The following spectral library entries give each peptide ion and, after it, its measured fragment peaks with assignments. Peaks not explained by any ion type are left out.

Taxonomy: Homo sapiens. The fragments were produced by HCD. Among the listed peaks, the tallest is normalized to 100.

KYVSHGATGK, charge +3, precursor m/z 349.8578
[110.071,10] <H immonium>, [129.102,100] <y1-18>, [130.087,7] <y1-17>, [136.076,24] <Y immonium>, [147.113,5] <y1>, [186.124,2] <y2-18>,
[204.135,6] <y2>, [275.139,1] <b2-17>, [282.121,1] <internal SHG>, [305.182,5] <y3>, [353.157,3] <internal SHGA>, [376.219,2] <y4>,
[433.241,10] <y5>, [570.304,2] <y6>, [639.322,1] <y7-18>, [657.331,8] <y7>, [756.402,2] <y8>
Confidence: very strong, 99%

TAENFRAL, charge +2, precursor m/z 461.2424
[102.055,8] <E immonium>, [120.080,19] <F immonium>, [132.102,6] <y1>, [145.096,100] <a2>, [155.081,5] <b2-18>, [173.091,48] <b2>,
[201.086,6] <internal AE>, [244.092,4] <internal EN>, [284.122,4] <b3-18>, [359.240,7] <y3>, [506.306,14] <y4>, [547.262,4] <internal ENFR>,
[603.324,4] <y5-17>, [620.348,36] <y5>, [731.377,10] <y6-18>, [732.371,6] <y6-17>, [749.391,70] <y6>, [820.425,14] <y7>
Confidence: very strong, 99%

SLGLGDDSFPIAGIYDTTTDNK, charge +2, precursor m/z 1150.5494
[120.081,6] <F immonium>, [129.102,8] <y1-18>, [143.118,10] <internal LG-28>, [171.113,9] <internal LG>, [173.128,18] <a2>, [201.123,17] <b2>,
[258.145,44] <b3>, [261.155,21] <y2>, [288.082,6] <internal GDD>, [343.161,11] <internal GLGD>, [343.234,12] <a4>, [371.228,6] <b4>,
[376.182,9] <y3>, [401.167,9] <internal LGDD>, [452.286,6] <internal PIAGI>, [477.230,15] <y4>, [578.278,14] <y5>, [640.293,7] <b7-18>,
[679.326,26] <y6>, [727.325,9] <b8-18>, [794.353,21] <y7>, [874.393,13] <b9-18>, [892.403,7] <b9>, [957.416,36] <y8>,
[1070.500,7] <y9>, [1127.521,42] <y10>, [1198.559,37] <y11>, [1390.687,6] <y13-18>, [1391.680,8] <y13-17>, [1408.697,100] <y13>,
[1555.764,10] <y14>
Confidence: very strong, 99%

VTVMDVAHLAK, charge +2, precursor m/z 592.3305
[110.072,18] <H immonium>, [129.103,17] <y1-18>, [147.113,19] <y1>, [173.129,88] <a2>, [183.114,71] <b2-18>, [201.124,71] <b2>,
[218.151,12] <y2>, [251.151,22] <internal HL>, [282.182,56] <b3-18>, [322.189,17] <internal AHL>, [331.235,19] <y3>, [346.145,15] <internal VMD>,
[423.200,20] <internal DVAH>, [468.296,30] <y4>, [539.333,31] <y5>, [638.401,41] <y6>, [753.428,83] <y7>, [884.469,100] <y8>,
[983.538,49] <y9>, [1084.588,12] <y10>
Confidence: very strong, 99%